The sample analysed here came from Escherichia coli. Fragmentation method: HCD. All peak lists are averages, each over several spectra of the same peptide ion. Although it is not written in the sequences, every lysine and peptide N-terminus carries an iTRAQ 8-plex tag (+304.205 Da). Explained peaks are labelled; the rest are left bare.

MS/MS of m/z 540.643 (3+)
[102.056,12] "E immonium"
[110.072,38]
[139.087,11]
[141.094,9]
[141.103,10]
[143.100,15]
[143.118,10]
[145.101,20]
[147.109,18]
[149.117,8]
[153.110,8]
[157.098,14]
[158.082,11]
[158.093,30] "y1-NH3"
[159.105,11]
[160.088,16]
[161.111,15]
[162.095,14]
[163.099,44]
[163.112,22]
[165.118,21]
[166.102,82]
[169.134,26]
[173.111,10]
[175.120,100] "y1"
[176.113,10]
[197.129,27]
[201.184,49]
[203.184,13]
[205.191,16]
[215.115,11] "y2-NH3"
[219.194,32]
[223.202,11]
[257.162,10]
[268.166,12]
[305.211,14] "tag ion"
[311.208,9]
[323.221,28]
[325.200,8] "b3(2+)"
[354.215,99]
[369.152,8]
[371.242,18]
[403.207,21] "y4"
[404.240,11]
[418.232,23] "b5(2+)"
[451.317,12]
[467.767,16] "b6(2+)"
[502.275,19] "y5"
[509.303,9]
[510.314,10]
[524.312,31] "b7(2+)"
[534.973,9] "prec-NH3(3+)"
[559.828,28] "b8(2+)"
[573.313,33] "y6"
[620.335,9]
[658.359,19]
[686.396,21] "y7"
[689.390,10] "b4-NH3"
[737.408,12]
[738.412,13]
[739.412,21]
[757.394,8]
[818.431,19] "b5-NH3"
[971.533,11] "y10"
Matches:
* STRGEVLAVGNGR 0.99
Chemical formula: C60[13C]7H118N23[15N]O22; Explained intensity: 32%; Protein match: Co-chaperonin GroES (groES, P0A6F9); Residues: 35-47; Species: Escherichia coli; Order not shown by the fragments: S1-R3, G4-E5, G10-G12